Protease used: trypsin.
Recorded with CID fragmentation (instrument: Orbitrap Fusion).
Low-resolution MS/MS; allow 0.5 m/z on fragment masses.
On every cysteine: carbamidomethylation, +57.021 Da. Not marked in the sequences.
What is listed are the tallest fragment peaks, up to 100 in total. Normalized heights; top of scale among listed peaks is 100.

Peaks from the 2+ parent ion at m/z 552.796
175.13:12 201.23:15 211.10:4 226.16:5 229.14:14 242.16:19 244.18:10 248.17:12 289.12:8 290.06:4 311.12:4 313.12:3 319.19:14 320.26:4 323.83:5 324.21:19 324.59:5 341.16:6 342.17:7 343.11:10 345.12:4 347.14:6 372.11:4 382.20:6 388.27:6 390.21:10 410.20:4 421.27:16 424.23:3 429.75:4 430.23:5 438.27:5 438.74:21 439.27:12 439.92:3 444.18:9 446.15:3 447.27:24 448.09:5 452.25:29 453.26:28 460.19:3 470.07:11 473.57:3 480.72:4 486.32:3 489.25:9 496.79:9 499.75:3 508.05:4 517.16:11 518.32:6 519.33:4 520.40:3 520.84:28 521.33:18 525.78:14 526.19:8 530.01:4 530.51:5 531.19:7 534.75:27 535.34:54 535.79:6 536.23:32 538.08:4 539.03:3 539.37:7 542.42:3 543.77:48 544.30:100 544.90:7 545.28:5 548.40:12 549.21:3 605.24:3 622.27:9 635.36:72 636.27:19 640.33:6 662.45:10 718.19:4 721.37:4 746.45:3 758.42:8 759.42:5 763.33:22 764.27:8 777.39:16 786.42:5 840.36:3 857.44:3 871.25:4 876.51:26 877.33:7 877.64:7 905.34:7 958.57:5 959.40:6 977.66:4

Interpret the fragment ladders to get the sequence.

A neutral mass of 1103.577 Da follows from the precursor at m/z 552.796 with charge 2+.

The y series is read from the C-terminus and starts from water plus a proton (19.018):
y2 248.17: +229.15 = possibly D + N, or K/Q + T (order not shown)
y3 319.19: +71.02 = A
y4 390.21: +71.02 = A
y5 447.27: +57.06 = G
y6 548.40: +101.13 = T
y7 635.36: +86.96 = S
y8 763.33: +127.97 = K/Q
y9 876.51: +113.18 = L/I
The gap from the last y ion to the whole peptide (MH+) is 228.07, which corresponds to possibly D + L/I, or E + V, or M + P, or N + N (order not shown)

In the b series, reading runs from the N-terminus and begins at a proton (1.007):
b2 229.14: +228.13 = possibly D + L/I, or E + V, or M + P, or N + N (order not shown)
b3 342.17: +113.03 = L/I
b 786.42: +444.25 = an unread stretch
b 857.44: +71.02 = A
End of the b ladder to MH+ - H2O: 229.13 = possibly D + N, or K/Q + T (order not shown)

Partial sequence: <228.13>L(K/Q)STGAA<229.15>. Mass does not tell L from I, so L stands for either.

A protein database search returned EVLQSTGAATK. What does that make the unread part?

- EV: calculated 228.111, observed 228.13
- TK: calculated 229.143, observed 229.15
Its calculated mass is 1103.582 Da, and the precursor gives 1103.577.

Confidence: very strong, 99%
Explained peaks: 635.36 y7, 543.77 p-H2O++, 452.25 b4-H2O, 876.51 y9, 447.27 y5, 763.33 y8, 438.74 y9++, 324.21 b3-H2O, 636.27 y7 13C, 201.23 a2, 319.19 y3, 229.14 b2, 248.17 y2, 548.40 y6, 390.21 y4, 758.42 a8, 764.27 y8 13C, 539.37 b5-H2O, 342.17 b3, 877.33 y9 13C, 640.33 b6-H2O, 786.42 b8, 448.09 y5 13C, 211.10 b2-H2O, 840.36 b9-NH3, 857.44 b9, 549.21 y6 13C